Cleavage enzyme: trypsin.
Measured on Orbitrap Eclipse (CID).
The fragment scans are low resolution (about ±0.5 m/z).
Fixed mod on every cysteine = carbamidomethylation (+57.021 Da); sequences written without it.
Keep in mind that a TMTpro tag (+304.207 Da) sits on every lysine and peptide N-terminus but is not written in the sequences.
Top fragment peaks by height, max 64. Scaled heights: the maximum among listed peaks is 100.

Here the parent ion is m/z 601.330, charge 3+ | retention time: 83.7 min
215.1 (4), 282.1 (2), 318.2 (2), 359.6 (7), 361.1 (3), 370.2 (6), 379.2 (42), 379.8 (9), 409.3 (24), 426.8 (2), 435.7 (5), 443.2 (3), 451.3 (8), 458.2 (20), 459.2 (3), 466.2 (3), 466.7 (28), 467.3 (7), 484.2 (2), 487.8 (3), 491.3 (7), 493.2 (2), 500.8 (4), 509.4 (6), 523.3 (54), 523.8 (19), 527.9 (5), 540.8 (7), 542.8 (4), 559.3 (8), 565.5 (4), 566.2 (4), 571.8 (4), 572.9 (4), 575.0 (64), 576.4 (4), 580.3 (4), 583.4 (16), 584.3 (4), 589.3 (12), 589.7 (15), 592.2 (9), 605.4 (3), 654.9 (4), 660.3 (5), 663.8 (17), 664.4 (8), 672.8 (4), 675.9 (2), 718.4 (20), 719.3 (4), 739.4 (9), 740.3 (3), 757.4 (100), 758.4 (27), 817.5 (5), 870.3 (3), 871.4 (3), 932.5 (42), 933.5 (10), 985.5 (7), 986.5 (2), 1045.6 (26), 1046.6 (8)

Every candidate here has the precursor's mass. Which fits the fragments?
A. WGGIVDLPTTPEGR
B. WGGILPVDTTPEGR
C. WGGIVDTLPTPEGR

Best fit: A
Compare the matched b and y ions: 17 for A, 8 for B and 13 for C.

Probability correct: 0.99
Peak assignments:
y2-NH3: 215.1
y3: 361.1
y7^2: 379.2
b5^2: 409.3
y8^2: 435.7
y4: 458.2
y4+i: 459.2
b6^2: 466.7
b1: 491.3
y9^2: 493.2
b7^2: 523.3
y10^2: 542.8
y5: 559.3
b8^2: 571.8
b3: 605.4
y6: 660.3
b10-H2O^2: 663.8
b10^2: 672.8
b4: 718.4
b4+i: 719.3
y7-H2O: 739.4
y7: 757.4
y7+i: 758.4
b5: 817.5
b6: 932.5
b6+i: 933.5
y9: 985.5
y9+i: 986.5
b7: 1045.6
b7+i: 1046.6